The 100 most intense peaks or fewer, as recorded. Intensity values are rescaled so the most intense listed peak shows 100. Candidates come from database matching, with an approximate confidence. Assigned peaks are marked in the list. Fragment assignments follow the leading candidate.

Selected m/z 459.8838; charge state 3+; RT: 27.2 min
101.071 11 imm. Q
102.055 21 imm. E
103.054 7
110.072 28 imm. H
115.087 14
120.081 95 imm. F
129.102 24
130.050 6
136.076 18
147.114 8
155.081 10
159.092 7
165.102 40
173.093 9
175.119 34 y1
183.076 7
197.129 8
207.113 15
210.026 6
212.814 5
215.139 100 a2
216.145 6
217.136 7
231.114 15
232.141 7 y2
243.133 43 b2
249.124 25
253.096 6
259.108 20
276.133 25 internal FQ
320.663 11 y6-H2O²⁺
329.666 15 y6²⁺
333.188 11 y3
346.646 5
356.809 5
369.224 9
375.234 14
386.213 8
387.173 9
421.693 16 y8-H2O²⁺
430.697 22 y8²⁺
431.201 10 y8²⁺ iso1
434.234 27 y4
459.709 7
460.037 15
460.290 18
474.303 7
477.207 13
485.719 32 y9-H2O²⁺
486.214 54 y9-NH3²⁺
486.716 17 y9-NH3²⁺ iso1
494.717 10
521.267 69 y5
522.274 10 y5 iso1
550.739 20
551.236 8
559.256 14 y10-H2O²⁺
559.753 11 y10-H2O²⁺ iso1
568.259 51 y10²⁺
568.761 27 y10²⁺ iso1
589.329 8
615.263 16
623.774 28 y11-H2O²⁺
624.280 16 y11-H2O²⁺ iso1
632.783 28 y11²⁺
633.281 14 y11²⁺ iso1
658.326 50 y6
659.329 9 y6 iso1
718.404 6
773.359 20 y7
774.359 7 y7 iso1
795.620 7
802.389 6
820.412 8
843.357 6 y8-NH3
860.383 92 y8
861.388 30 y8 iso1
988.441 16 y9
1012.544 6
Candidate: LEFQSDHSTTGR (secure, 99%)
Monoisotopic mass: 1376.6321 Da
Precursor error: -1.8 ppm
Matched intensity: 70%
Bonds covered: 11 of 11
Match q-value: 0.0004
Order not fixed by the main ion series: none

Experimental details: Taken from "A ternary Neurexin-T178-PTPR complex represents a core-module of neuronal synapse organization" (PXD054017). The study covers Mus musculus and Rattus norvegicus. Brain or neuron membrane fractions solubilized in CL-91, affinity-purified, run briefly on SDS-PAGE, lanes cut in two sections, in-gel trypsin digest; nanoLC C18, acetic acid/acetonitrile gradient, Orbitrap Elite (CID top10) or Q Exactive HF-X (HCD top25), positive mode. Digestion: trypsin.